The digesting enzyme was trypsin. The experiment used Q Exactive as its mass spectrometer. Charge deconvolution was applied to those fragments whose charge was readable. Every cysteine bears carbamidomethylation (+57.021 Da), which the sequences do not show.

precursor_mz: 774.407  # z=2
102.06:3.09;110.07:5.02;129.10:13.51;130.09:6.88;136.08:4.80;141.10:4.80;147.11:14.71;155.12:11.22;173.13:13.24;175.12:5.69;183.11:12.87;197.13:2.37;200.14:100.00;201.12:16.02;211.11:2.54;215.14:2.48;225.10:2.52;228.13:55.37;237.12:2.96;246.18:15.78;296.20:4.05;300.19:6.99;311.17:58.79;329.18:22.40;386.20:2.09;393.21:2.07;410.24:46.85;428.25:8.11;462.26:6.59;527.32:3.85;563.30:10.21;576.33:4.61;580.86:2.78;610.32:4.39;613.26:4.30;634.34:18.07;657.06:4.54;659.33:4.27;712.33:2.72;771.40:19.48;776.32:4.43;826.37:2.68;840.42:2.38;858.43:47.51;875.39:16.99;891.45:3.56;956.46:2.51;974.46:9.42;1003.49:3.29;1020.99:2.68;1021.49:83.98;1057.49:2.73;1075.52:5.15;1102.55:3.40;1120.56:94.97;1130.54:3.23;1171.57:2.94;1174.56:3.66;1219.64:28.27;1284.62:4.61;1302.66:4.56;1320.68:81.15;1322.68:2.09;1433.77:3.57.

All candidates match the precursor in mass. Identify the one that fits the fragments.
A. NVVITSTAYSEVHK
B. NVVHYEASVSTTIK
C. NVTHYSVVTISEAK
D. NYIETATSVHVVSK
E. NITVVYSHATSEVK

Option E: NITVVYSHATSEVK.

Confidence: confident
Peak identities: 147.11 is y1, 246.18 is y2, 462.26 is y4, 563.30 is y5, 634.34 is y6, 771.40 is y7, 386.20 is y7++, 858.43 is y8, 1021.49 is y9, 1120.56 is y10, 1219.64 is y11, 610.32 is y11++, 1320.68 is y12, 1433.77 is y13, 228.13 is b2, 329.18 is b3, 428.25 is b4, 527.32 is b5, 129.10 is y1-H2O, 130.09 is y1-NH3, 840.42 is y8-H2O, 1003.49 is y9-H2O, 1102.55 is y10-H2O, 1302.66 is y12-H2O, 211.11 is b2-NH3, 311.17 is b3-H2O, 410.24 is b4-H2O, 1284.62 is b12-H2O, 200.14 is a2, 173.13 is internal-TV-CO, 183.11 is internal-TV-H2O, 197.13 is internal-IT-H2O, 201.12 is internal-TV, 215.14 is internal-IT, 225.10 is internal-SH, 300.19 is internal-TVV, 102.06 is immonium E, 110.07 is immonium H, 136.08 is immonium Y